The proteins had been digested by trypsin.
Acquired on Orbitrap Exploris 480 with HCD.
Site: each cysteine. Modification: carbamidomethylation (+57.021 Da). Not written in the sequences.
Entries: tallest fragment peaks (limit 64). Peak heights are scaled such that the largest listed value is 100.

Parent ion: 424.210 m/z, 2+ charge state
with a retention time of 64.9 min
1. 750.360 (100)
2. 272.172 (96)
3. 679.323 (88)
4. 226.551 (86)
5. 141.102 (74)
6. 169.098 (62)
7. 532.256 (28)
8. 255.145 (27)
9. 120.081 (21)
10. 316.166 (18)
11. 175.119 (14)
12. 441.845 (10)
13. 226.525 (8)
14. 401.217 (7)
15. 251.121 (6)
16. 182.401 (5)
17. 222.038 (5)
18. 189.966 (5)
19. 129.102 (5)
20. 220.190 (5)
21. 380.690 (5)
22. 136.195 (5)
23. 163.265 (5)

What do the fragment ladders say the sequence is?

Precursor m/z = 424.210, charge = 2+, neutral mass = 846.405 Da.

Stepping through the y ions from the C-terminus, beginning from water plus a proton (19.018):
y1 175.119: +156.101 = R
y2 272.172: +97.053 = P
y3 401.217: +129.045 = E
y4 532.256: +131.039 = M
y5 679.323: +147.067 = F
y6 750.360: +71.037 = A
MH+ minus the last y ion: 97.05 = P

b series, read from the N-terminus, beginning at a proton (1.007):
b2 169.098: +168.091 = possibly A + P
b3 316.166: +147.068 = F

The matched peptide is PAFMEPR, calculated mass 846.406 Da.

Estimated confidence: 99%
Fragment matches:
ion	m/z
y1	175.119
y2	272.172
y3	401.217
y4	532.256
y5	679.323
y6	750.360
b2	169.098
b3	316.166
y2-17	255.145
a2	141.102
F immonium	120.081